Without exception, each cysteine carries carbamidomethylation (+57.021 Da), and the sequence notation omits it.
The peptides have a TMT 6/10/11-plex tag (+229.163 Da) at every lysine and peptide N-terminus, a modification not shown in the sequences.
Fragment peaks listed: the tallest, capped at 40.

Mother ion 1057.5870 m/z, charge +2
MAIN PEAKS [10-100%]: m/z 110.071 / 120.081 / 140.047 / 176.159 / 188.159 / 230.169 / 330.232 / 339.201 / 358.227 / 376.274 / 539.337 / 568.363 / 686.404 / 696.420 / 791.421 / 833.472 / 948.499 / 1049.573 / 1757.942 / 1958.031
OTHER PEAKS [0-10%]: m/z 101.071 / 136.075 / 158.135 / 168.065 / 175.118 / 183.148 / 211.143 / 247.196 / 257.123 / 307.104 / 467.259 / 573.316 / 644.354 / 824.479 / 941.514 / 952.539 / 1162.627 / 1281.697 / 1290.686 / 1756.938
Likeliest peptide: QPLQQQTLDFFYK
Confidence: 99%
Chemical formula: C94[13C]8H154N20[15N]2O26
Precursor error: -0.9 ppm
Matched intensity: 72%
Cleavages seen: 10 of 12
Protein match: Uncharacterized protein (NEMVEDRAFT_v1g98166, A7RYU9)
Protein positions: 213-225
Species: Nematostella vectensis
Peaks accounted for: 101.071 = Q immonium; 120.081 = F immonium; 136.075 = Y immonium; 183.148 = int(PL-CO); 211.143 = int(PL); 230.169 = whole tag; 257.123 = int(QQ); 330.232 = a1; 339.201 = int(PLQ); 358.227 = b1; 376.274 = y1; 467.259 = int(PLQQ); 539.337 = y2; 568.363 = b3; 686.404 = y3; 696.420 = b4; 824.479 = b5; 833.472 = y4; 948.499 = y5; 952.539 = b6; 1162.627 = y7; 1281.697 = b9; 1290.686 = y8; 1756.938 = y12

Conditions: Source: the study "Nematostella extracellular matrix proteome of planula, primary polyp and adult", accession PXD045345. Sample source (organism): Nematostella vectensis. Sample details: material: decellularized mesoglea (extracellular matrix). Cleavage enzyme: trypsin. Source instrument: Q Exactive.